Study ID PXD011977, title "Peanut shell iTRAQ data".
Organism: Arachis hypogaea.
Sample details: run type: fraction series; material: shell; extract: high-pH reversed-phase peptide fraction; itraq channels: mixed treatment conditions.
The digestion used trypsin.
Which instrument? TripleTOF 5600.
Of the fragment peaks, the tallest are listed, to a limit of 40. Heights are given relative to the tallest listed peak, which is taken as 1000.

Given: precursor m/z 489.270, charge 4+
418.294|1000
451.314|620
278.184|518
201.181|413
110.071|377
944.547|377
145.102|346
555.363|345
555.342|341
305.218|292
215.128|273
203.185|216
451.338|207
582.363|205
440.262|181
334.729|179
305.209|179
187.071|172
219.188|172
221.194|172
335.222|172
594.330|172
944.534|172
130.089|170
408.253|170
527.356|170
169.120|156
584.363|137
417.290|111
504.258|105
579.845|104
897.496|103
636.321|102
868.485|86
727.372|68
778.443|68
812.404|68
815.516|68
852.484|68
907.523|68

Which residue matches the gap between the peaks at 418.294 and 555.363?
They sit 137.069 apart, and that matches histidine (H) (residue mass 137.059).

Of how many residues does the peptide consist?
11 residues long.

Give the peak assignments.
b1 = 418.294, y1 = 451.314, b2²⁺ = 278.184, imm H = 110.071, b5 = 944.547, b2 = 555.363, y2 = 582.363, b3²⁺ = 334.729, internal-EG = 187.071, b4²⁺ = 408.253, a2 = 527.356, b4 = 815.516

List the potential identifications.
[iTRAQ8plex]-LHLFELEGEMK[iTRAQ8plex]
Probability correct: 99%